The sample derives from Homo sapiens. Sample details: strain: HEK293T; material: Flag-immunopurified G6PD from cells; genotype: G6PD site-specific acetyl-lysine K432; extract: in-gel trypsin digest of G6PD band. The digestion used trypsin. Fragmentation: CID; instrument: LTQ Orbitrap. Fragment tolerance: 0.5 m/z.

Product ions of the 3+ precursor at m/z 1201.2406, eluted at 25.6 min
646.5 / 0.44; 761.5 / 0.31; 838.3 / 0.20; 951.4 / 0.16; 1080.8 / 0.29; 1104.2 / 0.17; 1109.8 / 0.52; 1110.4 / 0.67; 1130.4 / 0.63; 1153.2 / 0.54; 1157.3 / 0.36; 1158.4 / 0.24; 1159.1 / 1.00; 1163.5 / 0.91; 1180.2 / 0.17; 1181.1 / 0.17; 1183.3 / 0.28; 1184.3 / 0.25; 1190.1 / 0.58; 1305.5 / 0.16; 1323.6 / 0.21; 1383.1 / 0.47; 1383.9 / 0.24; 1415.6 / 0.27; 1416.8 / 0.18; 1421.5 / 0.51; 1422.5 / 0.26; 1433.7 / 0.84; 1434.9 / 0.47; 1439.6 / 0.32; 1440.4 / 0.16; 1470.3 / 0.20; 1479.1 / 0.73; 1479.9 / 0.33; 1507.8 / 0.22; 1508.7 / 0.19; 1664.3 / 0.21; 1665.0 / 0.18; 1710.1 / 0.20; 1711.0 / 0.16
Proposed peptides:
* DVMQNHLLQMLC[Propionamide]LVAMEKPASTNSDDVRDEK | 0.35
Interpreted peaks:
1433.7,y13
1479.1,b26 2+
1109.8,b29 3+
1421.5,b25 2+
1383.1,y24 2+
1434.9,y13 isotope
646.5,y5
1439.6,y25 2+
761.5,y6
1415.6,y13-H2O
1507.8,y26 2+
1323.6,b11
1710.1,b14
838.3,b7
1416.8,y13-H2O isotope
1711.0,b14 isotope
951.4,b8